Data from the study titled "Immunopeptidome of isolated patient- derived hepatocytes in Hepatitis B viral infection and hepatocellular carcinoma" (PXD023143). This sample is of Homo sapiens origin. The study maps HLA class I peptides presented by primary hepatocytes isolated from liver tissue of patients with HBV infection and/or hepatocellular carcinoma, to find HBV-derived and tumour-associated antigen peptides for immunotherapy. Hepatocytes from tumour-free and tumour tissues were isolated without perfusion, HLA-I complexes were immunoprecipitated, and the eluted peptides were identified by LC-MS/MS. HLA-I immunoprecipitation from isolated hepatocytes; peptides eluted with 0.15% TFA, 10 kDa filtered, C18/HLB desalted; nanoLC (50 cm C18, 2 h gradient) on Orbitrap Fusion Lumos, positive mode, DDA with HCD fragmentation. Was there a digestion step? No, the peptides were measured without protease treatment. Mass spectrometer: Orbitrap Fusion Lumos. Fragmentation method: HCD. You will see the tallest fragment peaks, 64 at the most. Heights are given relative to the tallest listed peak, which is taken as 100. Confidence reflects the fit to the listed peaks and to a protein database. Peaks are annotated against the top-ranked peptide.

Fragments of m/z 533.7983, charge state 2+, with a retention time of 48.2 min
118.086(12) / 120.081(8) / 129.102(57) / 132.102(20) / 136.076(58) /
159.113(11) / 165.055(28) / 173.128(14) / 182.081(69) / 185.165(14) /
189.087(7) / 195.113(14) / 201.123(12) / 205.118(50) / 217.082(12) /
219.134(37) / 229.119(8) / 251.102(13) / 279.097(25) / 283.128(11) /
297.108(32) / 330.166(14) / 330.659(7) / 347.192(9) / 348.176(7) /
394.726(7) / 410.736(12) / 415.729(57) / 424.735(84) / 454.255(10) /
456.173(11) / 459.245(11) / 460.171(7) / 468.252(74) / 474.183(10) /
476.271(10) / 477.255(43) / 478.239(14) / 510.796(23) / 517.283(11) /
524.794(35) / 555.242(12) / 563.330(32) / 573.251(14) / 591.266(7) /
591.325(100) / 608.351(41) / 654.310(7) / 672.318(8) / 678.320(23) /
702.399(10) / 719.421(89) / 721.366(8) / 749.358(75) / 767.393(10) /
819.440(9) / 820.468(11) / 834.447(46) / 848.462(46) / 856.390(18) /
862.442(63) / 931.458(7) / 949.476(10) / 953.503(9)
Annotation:
132.102 y1 +I
219.134 y2 +S
348.176 y3 +E
476.271 y4 +K
478.239 b4
591.325 b5 +L
719.421 b6 +K
848.462 b7 +E
424.735 b7²⁺
468.252 b8²⁺ +S
201.123 y2-H2O
330.166 y3-H2O
459.245 y4-NH3
702.399 b6-NH3
415.729 b7-H2O²⁺
563.330 a5
820.468 a7
524.794 p-H2O²⁺
120.081 imm F
Hits:
- RSFSLKESI, 0.99
Modified residues: none; Precursor mass error: +0.2 ppm; Bonds covered: 5 of 8; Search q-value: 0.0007; Protein: Serine-protein kinase ATM (ATM, Q13315); Location: 568-576; Protein's organism: Homo sapiens; Neutral mass: 1065.582 Da
Apparently also in the isolation window: RQYTEAISV [z=2] - y1 118.086, y2 205.118, b5 678.320, b6 749.358, b7 862.442, b8 949.476